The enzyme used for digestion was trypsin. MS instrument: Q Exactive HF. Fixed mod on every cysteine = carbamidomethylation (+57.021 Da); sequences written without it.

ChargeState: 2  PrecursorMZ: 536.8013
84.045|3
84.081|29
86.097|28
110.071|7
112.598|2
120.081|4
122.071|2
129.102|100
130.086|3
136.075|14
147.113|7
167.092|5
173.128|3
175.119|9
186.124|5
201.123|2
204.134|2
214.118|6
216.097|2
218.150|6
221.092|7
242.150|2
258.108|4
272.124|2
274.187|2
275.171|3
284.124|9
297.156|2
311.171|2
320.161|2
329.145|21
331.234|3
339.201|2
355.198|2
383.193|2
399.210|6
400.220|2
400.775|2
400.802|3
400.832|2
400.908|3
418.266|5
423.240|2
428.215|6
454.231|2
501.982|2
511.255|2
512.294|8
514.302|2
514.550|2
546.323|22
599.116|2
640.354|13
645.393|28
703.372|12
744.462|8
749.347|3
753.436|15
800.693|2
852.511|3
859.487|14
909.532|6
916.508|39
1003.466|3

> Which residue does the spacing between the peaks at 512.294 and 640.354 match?
The peaks are 128.060 apart, matching glutamine (Q) with residue mass 128.059.

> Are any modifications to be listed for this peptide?
No modification to report.

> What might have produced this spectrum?
1. YGVLQLSHR (fairly confident)

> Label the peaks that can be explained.
- 175.119: y(1)
- 399.210: y(3)
- 512.294: y(4)
- 640.354: y(5)
- 753.436: y(6)
- 852.511: y(7)
- 909.532: y(8)
- 221.092: b(2)
- 320.161: b(3)
- 84.045: Q-NH3 immonium
- 86.097: L/I immonium
- 110.071: H immonium
- 136.075: Y immonium

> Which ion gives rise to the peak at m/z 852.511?
Peak at m/z 852.511, assigned y(7): the last 7 residues (VLQLSHR), charge 1+.

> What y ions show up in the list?
y1, y3, y4, y5, y6, y7 and y8.

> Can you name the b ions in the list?
b2 and b3.